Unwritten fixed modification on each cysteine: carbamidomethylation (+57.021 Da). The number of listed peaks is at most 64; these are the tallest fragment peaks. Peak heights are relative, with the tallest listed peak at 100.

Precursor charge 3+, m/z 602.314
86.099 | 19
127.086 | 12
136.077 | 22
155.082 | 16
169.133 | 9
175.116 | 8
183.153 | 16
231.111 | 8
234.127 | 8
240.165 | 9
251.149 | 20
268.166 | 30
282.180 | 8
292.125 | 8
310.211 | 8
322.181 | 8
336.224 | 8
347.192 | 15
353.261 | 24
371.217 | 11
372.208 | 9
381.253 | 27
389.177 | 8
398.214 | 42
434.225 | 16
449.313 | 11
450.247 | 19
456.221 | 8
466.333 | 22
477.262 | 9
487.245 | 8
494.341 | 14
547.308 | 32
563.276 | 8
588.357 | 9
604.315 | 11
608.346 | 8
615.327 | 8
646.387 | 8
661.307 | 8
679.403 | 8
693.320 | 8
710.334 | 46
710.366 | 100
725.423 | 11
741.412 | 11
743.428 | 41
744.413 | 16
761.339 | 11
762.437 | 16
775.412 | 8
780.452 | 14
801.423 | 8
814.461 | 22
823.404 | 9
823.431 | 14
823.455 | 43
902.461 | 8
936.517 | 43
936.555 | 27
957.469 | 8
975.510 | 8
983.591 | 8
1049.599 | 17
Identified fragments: 86.099 imm(L/I), 136.077 imm(Y), 175.116 y1, 434.225 y3, 547.308 y4, 563.276 y9^2, 710.366 y5, 823.455 y6
Best match: KMAHVIAACLYLVCR, 0.90
Calculated mass: 1803.9310 Da; Intensity explained: 23%; Bond coverage: 6 of 14; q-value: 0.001; Protein: Transcription factor IIIB 90 kDa subunit (BRF1, Q92994); Protein positions: 127-141; Species: Homo sapiens

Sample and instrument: Source species: Homo sapiens. Sample conditions: strain: induced pluripotent stem cell line 606A1, passage 46; material: cell lysate. Peptides were produced with trypsin as the protease. The instrument used was TripleTOF 5600.